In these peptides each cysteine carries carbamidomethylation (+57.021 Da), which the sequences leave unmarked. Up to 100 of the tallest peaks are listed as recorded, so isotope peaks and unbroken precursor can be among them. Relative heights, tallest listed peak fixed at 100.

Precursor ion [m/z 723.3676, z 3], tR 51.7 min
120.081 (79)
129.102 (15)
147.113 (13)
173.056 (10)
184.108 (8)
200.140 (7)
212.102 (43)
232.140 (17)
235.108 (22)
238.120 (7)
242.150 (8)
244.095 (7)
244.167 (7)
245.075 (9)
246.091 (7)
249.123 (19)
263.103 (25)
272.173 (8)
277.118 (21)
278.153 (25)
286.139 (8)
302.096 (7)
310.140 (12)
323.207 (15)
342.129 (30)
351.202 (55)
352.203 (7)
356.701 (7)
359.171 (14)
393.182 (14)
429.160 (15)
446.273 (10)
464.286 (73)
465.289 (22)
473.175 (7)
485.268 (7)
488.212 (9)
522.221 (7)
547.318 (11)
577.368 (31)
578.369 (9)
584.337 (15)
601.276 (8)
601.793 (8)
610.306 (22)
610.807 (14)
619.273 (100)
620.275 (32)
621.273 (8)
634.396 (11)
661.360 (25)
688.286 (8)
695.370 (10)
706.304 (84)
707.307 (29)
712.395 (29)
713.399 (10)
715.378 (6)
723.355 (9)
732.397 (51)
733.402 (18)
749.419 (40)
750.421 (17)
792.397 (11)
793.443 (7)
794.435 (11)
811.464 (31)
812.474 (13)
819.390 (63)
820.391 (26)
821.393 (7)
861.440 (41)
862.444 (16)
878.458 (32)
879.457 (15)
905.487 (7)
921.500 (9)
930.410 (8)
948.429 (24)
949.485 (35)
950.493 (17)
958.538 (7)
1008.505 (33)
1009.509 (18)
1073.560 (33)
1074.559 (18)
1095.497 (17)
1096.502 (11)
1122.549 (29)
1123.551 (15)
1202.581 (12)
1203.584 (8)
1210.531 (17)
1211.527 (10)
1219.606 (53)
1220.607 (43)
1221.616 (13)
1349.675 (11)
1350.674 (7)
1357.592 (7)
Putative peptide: (+26.02)-PGGLLLGDEAPNFEANTTIGR (0.80) / other (0.20)
Neutral mass: 2167.081 Da
What each peak is:
  232.140 y2
  446.273 y4
  547.318 y5
  661.360 y6
  732.397 y7
  861.440 y8
  1008.505 y9
  1122.549 y10
  1219.606 y11
  610.306 y11++
  238.120 b3
  351.202 b4
  464.286 b5
  577.368 b6
  634.396 b7
  749.419 b8
  878.458 b9
  949.485 b10
  715.378 y7-NH3
  1202.581 y11-NH3
  601.793 y11-NH3++
  323.207 a4
  921.500 a10
  286.139 internal LGD
  302.096 internal GDE
  359.171 internal PNF
  488.212 internal PNFE
  120.081 Imm-F
  352.203 b4 iso1
  465.289 b5 iso1
  578.369 b6 iso1
  610.807 y11++ iso1
  733.402 y7 iso1
  750.421 b8 iso1
  862.444 y8 iso1
  879.457 b9 iso1
  950.493 b10 iso1
  1009.509 y9 iso1
  1123.551 y10 iso1
  1203.584 y11-NH3 iso1
  1220.607 y11 iso1
  1221.616 y11 iso2

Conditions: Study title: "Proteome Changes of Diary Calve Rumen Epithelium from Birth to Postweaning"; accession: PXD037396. Sample: Bos taurus. Sample details: strain: Holstein; material: rumen epithelium. Digest: trypsin. Acquisition details: instrument Q Exactive HF, fragmentation HCD.